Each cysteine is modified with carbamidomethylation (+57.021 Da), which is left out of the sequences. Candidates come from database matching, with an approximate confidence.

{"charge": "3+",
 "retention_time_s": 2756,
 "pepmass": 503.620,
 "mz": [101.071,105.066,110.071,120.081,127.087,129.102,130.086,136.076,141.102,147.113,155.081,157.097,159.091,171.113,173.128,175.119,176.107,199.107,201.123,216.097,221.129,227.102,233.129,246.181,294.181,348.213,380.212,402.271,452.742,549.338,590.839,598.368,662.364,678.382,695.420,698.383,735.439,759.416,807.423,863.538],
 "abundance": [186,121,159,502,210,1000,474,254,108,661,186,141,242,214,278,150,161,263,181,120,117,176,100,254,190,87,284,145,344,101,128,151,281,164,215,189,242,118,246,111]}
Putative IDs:
#1 ISQGPYKGYIGVVK 99%
Formula: C71H113N17O19 | Bond coverage: 9 of 13 | Protein match: Transcription elongation factor SPT5 (SUPT5H, O00267) | Position in protein: 712-725
Assignments: 101.07 is immonium Q, 129.10 is y1-H2O, 130.09 is y1-NH3, 136.08 is immonium Y, 147.11 is y1, 173.13 is y3^2, 201.12 is b2, 246.18 is y2, 402.27 is y4, 590.84 is y11^2, 698.38 is y13^2, 735.44 is y7, 863.54 is y8

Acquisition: Taxonomy: Homo sapiens. Conditions of this sample: material: peripheral blood mononuclear cells; treatment: untreated control; extract: nuclear proteins; method: Q Exactive LC-MS/MS. Peptides were produced with trypsin as the protease. The peptide ions were fragmented by HCD.